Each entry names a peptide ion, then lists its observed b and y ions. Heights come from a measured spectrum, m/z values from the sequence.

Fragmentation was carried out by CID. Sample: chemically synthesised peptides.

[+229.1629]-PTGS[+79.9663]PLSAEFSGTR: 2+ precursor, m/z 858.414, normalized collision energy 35
333.188	0.020 (y3),
384.188	0.020 (y7(2+)),
420.220	0.030 (y4),
427.704	0.010 (y8(2+)),
428.271	0.050 (b2),
485.292	0.050 (b3),
567.289	0.160 (y5),
616.271	0.010 (y11(2+)),
652.290	0.040 (b4),
695.306	0.010 (y13(2+)),
696.331	0.070 (y6),
749.343	0.020 (b5),
767.368	0.130 (y7),
862.427	0.010 (b6),
949.459	0.010 (b7),
967.484	0.010 (y9),
1020.496	0.010 (b8),
1064.537	1.000 (y10),
1149.539	0.060 (b9),
1231.535	0.020 (y11),
1288.557	0.020 (y12),
1296.607	0.020 (b10),
1389.605	0.030 (y13),
1541.709	0.030 (b13)

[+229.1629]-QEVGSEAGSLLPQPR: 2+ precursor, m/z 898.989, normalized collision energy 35
272.172	0.060 (y2),
358.229	0.320 (b1),
400.230	0.020 (y3),
487.271	0.840 (b2),
497.283	0.660 (y4),
586.340	0.460 (b3),
610.367	0.260 (y5),
643.361	0.200 (b4),
720.378	0.020 (y14(2+)),
723.451	0.120 (y6),
730.393	0.170 (b5),
810.483	0.120 (y7),
859.436	0.530 (b6),
867.505	0.470 (y8),
930.473	0.220 (b7),
938.542	0.690 (y9),
987.494	0.130 (b8),
1067.584	0.180 (y10),
1074.526	0.210 (b9),
1154.616	0.190 (y11),
1187.611	0.380 (b10),
1211.638	1.000 (y12),
1300.695	0.850 (b11),
1310.706	0.670 (y13),
1397.747	0.020 (b12),
1439.749	0.460 (y14),
1525.806	0.160 (b13),
1622.859	0.070 (b14)

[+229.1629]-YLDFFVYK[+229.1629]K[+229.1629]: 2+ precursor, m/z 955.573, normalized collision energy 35
376.276	0.120 (y1),
393.234	0.180 (b1),
498.336	0.040 (y4(2+)),
506.318	0.140 (b2),
571.871	0.080 (y5(2+)),
621.345	1.000 (b3),
645.405	0.640 (y6(2+)),
702.918	0.040 (y7(2+)),
733.534	0.230 (y2),
759.460	0.130 (y8(2+)),
767.939	0.130 (b8(2+)),
768.413	0.310 (b4),
896.597	0.480 (y3),
915.481	0.330 (b5),
995.665	0.270 (y4),
1014.550	0.270 (b6),
1142.734	0.260 (y5),
1177.613	0.110 (b7),
1289.802	0.850 (y6),
1404.829	0.200 (y7),
1517.913	0.150 (y8),
1534.871	0.090 (b8)

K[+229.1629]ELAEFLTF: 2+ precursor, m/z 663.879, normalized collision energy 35
267.134	0.080 (y2),
380.218	0.020 (y3),
400.739	0.010 (b5(2+)),
474.274	0.120 (b6(2+)),
487.308	0.020 (b2),
527.286	0.020 (y4),
530.816	0.210 (b7(2+)),
581.339	1.000 (b8(2+)),
600.392	0.020 (b3),
656.329	0.090 (y5),
671.429	0.020 (b4),
800.472	0.060 (b5),
840.450	0.010 (y7),
947.540	0.060 (b6),
1060.624	0.150 (b7)

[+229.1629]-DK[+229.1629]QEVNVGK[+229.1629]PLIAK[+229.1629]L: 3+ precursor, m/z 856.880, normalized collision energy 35
345.197	0.461 (b1),
415.760	0.026 (b3(2+)),
442.313	0.026 (y6(2+)),
480.282	0.066 (b4(2+)),
489.360	0.118 (y2),
529.816	0.079 (b5(2+)),
560.397	0.184 (y3),
586.837	0.211 (b6(2+)),
620.941	0.079 (y7(2+)),
636.372	0.105 (b7(2+)),
649.452	0.224 (y8(2+)),
664.882	0.263 (b8(2+)),
673.481	0.118 (y4),
698.986	0.132 (y9(2+)),
702.455	0.066 (b2),
756.008	0.513 (y10(2+)),
786.565	0.053 (y5),
805.542	0.474 (y11(2+)),
830.514	0.224 (b3),
843.511	0.829 (b9(2+)),
870.063	0.053 (y12(2+)),
883.618	1.000 (y6),
892.038	0.053 (b10(2+)),
934.093	0.184 (y13(2+)),
948.580	0.237 (b11(2+)),
959.556	0.158 (b4),
1005.122	0.132 (b12(2+)),
1040.640	0.132 (b13(2+)),
1058.625	0.092 (b5),
1112.722	0.197 (y14(2+)),
1172.668	0.105 (b6),
1219.269	0.039 (b14(2+)),
1240.876	0.026 (y7),
1271.736	0.118 (b7),
1297.897	0.105 (y8),
1328.757	0.066 (b8),
1396.966	0.026 (y9),
1511.009	0.026 (y10),
1610.077	0.013 (y11),
1686.015	0.013 (b9)

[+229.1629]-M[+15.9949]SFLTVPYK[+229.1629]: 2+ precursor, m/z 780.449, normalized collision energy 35
376.276	0.130 (y1),
377.206	0.040 (b1),
464.238	0.020 (b2),
539.339	0.020 (y2),
548.834	0.010 (y7(2+)),
611.306	0.060 (b3),
636.392	1.000 (y3),
724.390	0.090 (b4),
735.460	0.170 (y4),
825.438	0.130 (b5),
836.508	0.180 (y5),
924.506	0.230 (b6),
949.592	0.120 (y6),
1096.660	0.050 (y7),
1183.692	0.090 (y8),
1184.622	0.070 (b8)

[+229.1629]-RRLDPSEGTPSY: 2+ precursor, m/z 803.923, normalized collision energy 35
366.166	0.080 (y3),
386.271	0.100 (b1),
524.235	0.010 (y5),
542.372	0.190 (b2),
570.820	0.020 (b8(2+)),
621.344	0.020 (b9(2+)),
653.278	0.020 (y6),
655.456	0.030 (b3),
713.386	0.060 (b11(2+)),
740.310	0.010 (y7),
770.483	1.000 (b4),
837.362	0.760 (y8),
1221.575	0.010 (y11)

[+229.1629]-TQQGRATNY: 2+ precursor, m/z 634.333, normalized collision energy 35
296.124	0.029 (y2),
331.218	0.074 (b1),
400.732	0.118 (b5(2+)),
436.251	0.044 (b6(2+)),
459.276	0.088 (b2),
469.228	0.029 (y8(2+)),
486.775	0.088 (b7(2+)),
543.796	1.000 (b8(2+)),
587.335	0.132 (b3),
644.357	0.044 (b4),
681.331	0.074 (y6),
800.458	0.015 (b5),
809.390	0.074 (y7),
937.449	0.132 (y8),
972.542	0.015 (b7)

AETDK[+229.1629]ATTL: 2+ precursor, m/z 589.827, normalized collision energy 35
201.087	0.040 (b2),
233.150	0.310 (y2),
302.135	0.030 (b3),
334.197	0.100 (y3),
387.713	0.060 (b5(2+)),
405.234	0.070 (y4),
417.162	0.060 (b4),
423.232	0.060 (b6(2+)),
439.263	0.040 (y6(2+)),
473.756	0.520 (b7(2+)),
489.787	0.420 (y7(2+)),
524.280	1.000 (b8(2+)),
554.308	0.100 (y8(2+)),
762.492	0.060 (y5),
774.419	0.240 (b5),
845.457	0.380 (b6),
877.519	0.060 (y6),
946.504	0.610 (b7),
978.567	0.080 (y7),
1047.552	0.010 (b8)

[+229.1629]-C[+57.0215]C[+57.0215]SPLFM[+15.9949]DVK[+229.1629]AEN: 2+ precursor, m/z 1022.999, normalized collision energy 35
390.201	0.111 (b1),
550.232	0.111 (b2),
637.264	0.333 (b3),
690.398	0.111 (y4),
789.467	0.667 (y5),
847.400	0.222 (b5),
856.932	0.444 (b10(2+)),
892.451	0.333 (b11(2+)),
904.494	0.111 (y6),
956.972	1.000 (b12(2+)),
994.469	0.222 (b6),
1256.531	0.444 (b8),
1408.734	0.111 (y10)

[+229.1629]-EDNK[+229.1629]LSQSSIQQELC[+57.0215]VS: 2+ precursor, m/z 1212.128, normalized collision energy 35
359.213	0.030 (b1),
474.240	0.210 (b2),
588.283	0.030 (b3),
680.877	0.030 (b8(2+)),
724.393	0.080 (b9(2+)),
735.334	0.020 (y6),
780.935	0.070 (b10(2+)),
844.965	0.280 (b11(2+)),
863.393	0.020 (y7),
908.994	0.460 (b12(2+)),
918.490	0.010 (y14(2+)),
945.541	0.100 (b4),
973.515	1.000 (b13(2+)),
975.512	0.030 (y15(2+)),
976.477	0.010 (y8),
1030.057	0.930 (b14(2+)),
1033.025	0.010 (y16(2+)),
1058.625	0.170 (b5),
1063.509	0.040 (y9),
1110.073	0.600 (b15(2+)),
1145.657	0.070 (b6),
1150.541	0.140 (y10),
1159.607	0.850 (b16(2+)),
1273.715	0.120 (b7),
1360.747	0.070 (b8),
1447.779	0.060 (b9),
1560.863	0.170 (b10),
1688.922	0.120 (b11),
1816.980	0.030 (b12),
1946.023	0.030 (b13),
1950.016	0.110 (y15)

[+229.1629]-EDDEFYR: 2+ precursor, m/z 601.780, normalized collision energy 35
175.119	0.050 (y1),
338.182	0.030 (y2),
359.213	0.060 (b1),
422.677	0.020 (y6(2+)),
474.240	0.490 (b2),
485.251	0.450 (y3),
589.267	1.000 (b3),
614.293	0.820 (y4),
718.309	0.440 (b4),
729.320	0.430 (y5),
844.347	0.100 (y6),
865.378	0.420 (b5),
1028.441	0.270 (b6)

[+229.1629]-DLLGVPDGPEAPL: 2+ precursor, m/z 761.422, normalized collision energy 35
229.155	0.100 (y2),
300.192	0.010 (y3),
345.197	0.020 (b1),
458.281	0.010 (b2),
526.287	0.010 (y5),
571.365	0.050 (b3),
583.309	0.020 (y6),
628.387	0.020 (b4),
727.455	1.000 (b5),
795.388	0.800 (y8),
894.457	0.010 (y9),
939.535	0.030 (b7),
951.478	0.050 (y10),
996.556	0.030 (b8),
1064.562	0.020 (y11),
1177.646	0.020 (y12),
1222.652	0.030 (b10),
1293.689	0.490 (b11)

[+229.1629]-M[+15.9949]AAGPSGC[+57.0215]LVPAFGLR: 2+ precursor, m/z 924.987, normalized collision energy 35
345.224	0.050 (y3),
377.206	0.100 (b1),
448.243	0.080 (b2),
492.293	0.050 (y4),
519.280	0.150 (b3),
563.330	0.040 (y5),
576.301	0.080 (b4),
660.383	1.000 (y6),
736.888	0.010 (y15(2+)),
759.451	0.140 (y7),
760.386	0.080 (b6),
817.408	0.020 (b7),
872.535	0.110 (y8),
977.438	0.050 (b8),
1032.566	0.130 (y9),
1089.587	0.170 (y10),
1090.522	0.180 (b9),
1176.619	0.040 (y11),
1189.591	0.490 (b10),
1273.672	0.430 (y12),
1330.694	0.590 (y13),
1357.681	0.030 (b12),
1401.731	0.260 (y14),
1472.768	0.280 (y15),
1504.749	0.020 (b13),
1674.854	0.040 (b15)